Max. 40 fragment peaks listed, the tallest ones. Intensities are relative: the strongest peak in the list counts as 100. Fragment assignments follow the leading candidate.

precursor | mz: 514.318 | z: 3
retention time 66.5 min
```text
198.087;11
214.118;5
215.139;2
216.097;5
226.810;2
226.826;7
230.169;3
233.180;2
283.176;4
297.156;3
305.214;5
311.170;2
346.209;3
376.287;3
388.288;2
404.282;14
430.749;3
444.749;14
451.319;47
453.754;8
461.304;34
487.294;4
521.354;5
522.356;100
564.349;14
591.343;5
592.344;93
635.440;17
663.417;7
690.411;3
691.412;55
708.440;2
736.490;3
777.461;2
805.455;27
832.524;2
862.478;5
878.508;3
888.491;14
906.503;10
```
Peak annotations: 451.319 is y1, 522.356 is y2, 635.440 is y3, 736.490 is y4, 404.282 is b1, 461.304 is b2, 592.344 is b3, 691.412 is b4, 805.455 is b5, 906.503 is b6, 832.524 is y5-H2O, 888.491 is b6-H2O, 376.287 is a1, 564.349 is a3, 663.417 is a4, 777.461 is a5, 878.508 is a6, 198.087 is internal NT-H2O, 214.118 is internal VN, 215.139 is internal TL, 216.097 is internal NT, 305.214 is cleaved tag
First choice: (tmtpro)-VGMVNTLAK(tmtpro)
Conf.: very high
Also possible: -
Mods: a TMTpro tag on the N-terminus and a TMTpro tag on K9
Share of listed intensity explained: 86%
Bond coverage: 8 of 8
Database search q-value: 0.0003
Taxon: Bdellovibrio bacteriovorus
Neutral mass: 1539.932 Da
Residues the ladder does not order: none

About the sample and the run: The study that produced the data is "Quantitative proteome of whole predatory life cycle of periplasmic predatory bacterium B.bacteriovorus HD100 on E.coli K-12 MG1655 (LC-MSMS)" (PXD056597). Species sampled: Bdellovibrio bacteriovorus HD100. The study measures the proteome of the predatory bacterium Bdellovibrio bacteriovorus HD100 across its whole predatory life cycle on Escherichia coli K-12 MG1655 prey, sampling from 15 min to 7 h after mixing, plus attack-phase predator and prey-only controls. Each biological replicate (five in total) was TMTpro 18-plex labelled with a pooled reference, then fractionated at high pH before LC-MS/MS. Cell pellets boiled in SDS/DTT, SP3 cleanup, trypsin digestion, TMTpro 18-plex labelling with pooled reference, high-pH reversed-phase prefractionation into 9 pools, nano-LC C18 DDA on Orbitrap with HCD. The sample: strain: HD100 and K-12 MG1655; material: cell pellet; genotype: wild type; medium: Ca/HEPES buffer. enzyme=trypsin. Spectra were acquired on Orbitrap Fusion Lumos.